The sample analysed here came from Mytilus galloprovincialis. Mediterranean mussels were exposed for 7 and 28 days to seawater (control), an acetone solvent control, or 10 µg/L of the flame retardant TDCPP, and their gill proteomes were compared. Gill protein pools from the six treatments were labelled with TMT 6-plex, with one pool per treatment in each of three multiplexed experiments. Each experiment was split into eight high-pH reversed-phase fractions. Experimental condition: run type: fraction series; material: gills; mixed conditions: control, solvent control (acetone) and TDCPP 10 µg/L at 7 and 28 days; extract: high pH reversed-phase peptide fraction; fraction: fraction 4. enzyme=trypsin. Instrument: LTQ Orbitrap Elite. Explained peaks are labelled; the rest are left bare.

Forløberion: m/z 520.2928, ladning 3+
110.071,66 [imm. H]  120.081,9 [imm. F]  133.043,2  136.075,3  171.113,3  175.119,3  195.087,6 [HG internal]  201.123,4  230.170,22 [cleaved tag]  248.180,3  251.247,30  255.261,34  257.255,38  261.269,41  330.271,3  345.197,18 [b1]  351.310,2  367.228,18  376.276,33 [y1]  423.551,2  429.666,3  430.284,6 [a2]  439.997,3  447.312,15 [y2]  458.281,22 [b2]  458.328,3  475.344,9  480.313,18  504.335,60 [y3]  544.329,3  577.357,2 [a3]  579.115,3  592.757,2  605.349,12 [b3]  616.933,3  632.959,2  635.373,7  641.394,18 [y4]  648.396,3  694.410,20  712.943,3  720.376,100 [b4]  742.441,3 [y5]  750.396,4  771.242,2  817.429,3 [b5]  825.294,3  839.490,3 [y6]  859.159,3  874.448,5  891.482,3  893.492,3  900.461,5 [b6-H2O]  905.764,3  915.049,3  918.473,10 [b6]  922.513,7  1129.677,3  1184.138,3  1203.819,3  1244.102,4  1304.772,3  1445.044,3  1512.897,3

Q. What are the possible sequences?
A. (tmt)-DLFDPTHGAK(tmt)
Reliability: 99%

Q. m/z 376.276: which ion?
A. m/z 376.276 is labelled y1, which refers to the last residue (K), charge 1+.

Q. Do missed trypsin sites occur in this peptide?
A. Missed sites: 0.